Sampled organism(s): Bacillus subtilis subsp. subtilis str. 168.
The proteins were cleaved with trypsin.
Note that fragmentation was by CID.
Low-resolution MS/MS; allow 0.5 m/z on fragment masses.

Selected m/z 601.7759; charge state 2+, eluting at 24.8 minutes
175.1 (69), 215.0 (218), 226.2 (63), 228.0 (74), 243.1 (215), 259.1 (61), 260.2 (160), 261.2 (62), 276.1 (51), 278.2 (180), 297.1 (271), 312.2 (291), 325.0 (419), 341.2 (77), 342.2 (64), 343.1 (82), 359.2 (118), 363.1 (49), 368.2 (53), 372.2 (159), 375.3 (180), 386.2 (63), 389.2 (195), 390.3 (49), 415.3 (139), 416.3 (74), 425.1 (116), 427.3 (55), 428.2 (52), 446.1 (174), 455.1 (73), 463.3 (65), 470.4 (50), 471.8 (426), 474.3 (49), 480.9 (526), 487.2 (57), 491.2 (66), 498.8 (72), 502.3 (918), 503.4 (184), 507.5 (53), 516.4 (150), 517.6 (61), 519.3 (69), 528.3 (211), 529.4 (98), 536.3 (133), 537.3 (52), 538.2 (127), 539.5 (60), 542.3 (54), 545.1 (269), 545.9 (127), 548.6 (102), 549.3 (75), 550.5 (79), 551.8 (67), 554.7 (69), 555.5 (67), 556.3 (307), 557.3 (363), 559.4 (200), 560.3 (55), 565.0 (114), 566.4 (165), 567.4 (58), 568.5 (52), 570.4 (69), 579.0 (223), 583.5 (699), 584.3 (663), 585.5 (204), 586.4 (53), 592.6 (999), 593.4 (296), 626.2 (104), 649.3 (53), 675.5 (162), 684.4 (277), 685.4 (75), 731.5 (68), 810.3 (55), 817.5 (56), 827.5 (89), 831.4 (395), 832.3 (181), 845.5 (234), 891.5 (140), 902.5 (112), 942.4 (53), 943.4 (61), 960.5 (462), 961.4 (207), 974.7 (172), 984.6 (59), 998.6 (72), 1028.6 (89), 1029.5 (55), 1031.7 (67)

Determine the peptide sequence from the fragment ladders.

Charge 2+ and m/z 601.7759 put the neutral mass of the precursor at 1201.537 Da.

The y series is read from the C-terminus and starts from water plus a proton (19.018):
y1 175.1: +156.1 = R
y2 312.2: +137.1 = H
y3 427.3: +115.1 = D
y4 556.3: +129.0 = E
y5 684.4: +128.1 = K/Q
y6 831.4: +147.0 = F
y7 960.5: +129.1 = E
Between the last y ion and the whole peptide (MH+): 242.0 = tentatively E + L/I, or K/Q + N, order unknown

b ladder from the N-terminus, baseline proton = 1.007:
b2 243.1: +242.1 = tentatively E + L/I, or K/Q + N, order unknown
b3 372.2: +129.1 = E
b4 519.3: +147.1 = F
b ion 891.5: +372.2 = maybe W + W
b ion 1028.6: +137.1 = H
Remaining mass between the last b ion and MH+ - H2O: 155.9 = R

That gives <gap 242.1>EF(K/Q)EDHR; these steps do not settle the rest.

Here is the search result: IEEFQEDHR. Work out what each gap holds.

242.1 = IE (calculated 242.127)
The peptide's calculated mass is 1201.536 Da.

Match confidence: 0.99
Annotation: y_1 175.1, y_2 312.2, y_3 427.3, y_4 556.3, y_5 684.4, y_6 831.4, y_7 960.5, y_7++ 480.9, b_2 243.1, b_3 372.2, b_4 519.3, b_7 891.5, b_8 1028.6, y_7-H2O 942.4, y_7-NH3 943.4, precursor-H2O++ 592.6, y_5 isotope 685.4, y_6 isotope 832.3, y_7 isotope 961.4, b_8 isotope 1029.5